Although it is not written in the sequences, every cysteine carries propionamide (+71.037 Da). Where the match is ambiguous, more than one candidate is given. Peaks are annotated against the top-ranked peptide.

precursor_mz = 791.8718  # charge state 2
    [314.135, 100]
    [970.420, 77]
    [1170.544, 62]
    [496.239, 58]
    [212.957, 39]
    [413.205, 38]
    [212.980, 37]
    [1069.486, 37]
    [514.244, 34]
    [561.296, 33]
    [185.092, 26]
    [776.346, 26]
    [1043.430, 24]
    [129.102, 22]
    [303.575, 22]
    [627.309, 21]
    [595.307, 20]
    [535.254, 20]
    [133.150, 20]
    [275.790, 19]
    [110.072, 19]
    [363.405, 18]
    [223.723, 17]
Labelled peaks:
- 776.346: y7
- 970.420: y9 +GH
- 1069.486: y10 +V
- 535.254: y10++
- 1170.544: y11 +T
- 185.092: b2 +(fo)-GV
- 314.135: b3 +E
- 413.205: b4 +V
- 514.244: b5 +T
- 129.102: y1-H2O
- 496.239: b5-H2O
- 595.307: b6-H2O
- 110.072: immonium H
Match: (fo)-GVEVTVGHEQEEGGK
Conf.: 40%

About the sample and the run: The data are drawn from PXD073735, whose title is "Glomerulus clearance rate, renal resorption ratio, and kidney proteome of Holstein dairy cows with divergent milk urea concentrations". This one is from Bos taurus. The sample: strain: German Holstein; material: kidney cortex and medulla; medium: total mixed ration, 15% crude protein. enzyme=trypsin. Recorded on Q Exactive HF.